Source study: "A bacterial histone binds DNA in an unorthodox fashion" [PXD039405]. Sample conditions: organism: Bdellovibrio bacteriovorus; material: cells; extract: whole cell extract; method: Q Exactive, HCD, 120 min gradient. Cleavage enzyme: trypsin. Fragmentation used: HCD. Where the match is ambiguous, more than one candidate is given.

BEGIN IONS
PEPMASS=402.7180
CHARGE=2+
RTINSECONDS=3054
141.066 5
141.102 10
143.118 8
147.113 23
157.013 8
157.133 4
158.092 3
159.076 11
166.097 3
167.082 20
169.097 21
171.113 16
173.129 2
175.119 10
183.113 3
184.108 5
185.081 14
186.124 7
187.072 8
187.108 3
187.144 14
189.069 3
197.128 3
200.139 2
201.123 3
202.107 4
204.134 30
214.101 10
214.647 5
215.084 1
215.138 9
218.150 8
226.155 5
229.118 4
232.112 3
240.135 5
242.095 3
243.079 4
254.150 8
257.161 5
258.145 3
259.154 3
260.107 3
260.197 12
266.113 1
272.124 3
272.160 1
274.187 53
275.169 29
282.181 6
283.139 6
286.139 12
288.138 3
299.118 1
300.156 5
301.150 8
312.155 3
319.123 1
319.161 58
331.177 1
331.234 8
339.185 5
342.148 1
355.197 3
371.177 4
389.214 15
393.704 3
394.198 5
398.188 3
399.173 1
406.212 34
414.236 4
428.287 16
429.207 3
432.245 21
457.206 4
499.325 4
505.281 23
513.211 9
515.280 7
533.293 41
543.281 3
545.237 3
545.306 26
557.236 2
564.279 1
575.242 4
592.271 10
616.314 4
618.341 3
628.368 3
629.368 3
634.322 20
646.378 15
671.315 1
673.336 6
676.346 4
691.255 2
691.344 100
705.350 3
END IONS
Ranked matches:
* LGEVMGAK - 99%
Mods: none
Formula: C34H61N9O11S
Calculated monoisotopic mass: 803.4211 Da
Precursor error: +0.4 ppm
Backbone bonds with an ion: 7 of 7
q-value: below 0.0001
Source protein: Oxidoreductase (fabG, Q6MLN8)
Location: 140-147
Organism: Bdellovibrio bacteriovorus
Measured neutral mass: 803.421 Da
Residues whose order the peaks leave open: none
Peak identities: [(143.12, "a2"), (147.11, "y1"), (171.11, "b2"), (200.14, "y2-H2O"), (201.12, "y2-NH3"), (218.15, "y2"), (257.16, "y3-H2O"), (258.15, "y3-NH3"), (260.11, "MGA internal"), (272.16, "a3"), (275.17, "y3"), (286.14, "GEV internal"), (288.14, "VMG internal"), (300.16, "b3"), (406.21, "y4"), (505.28, "y5"), (616.31, "y6-H2O"), (634.32, "y6"), (673.34, "y7-H2O"), (691.34, "y7")]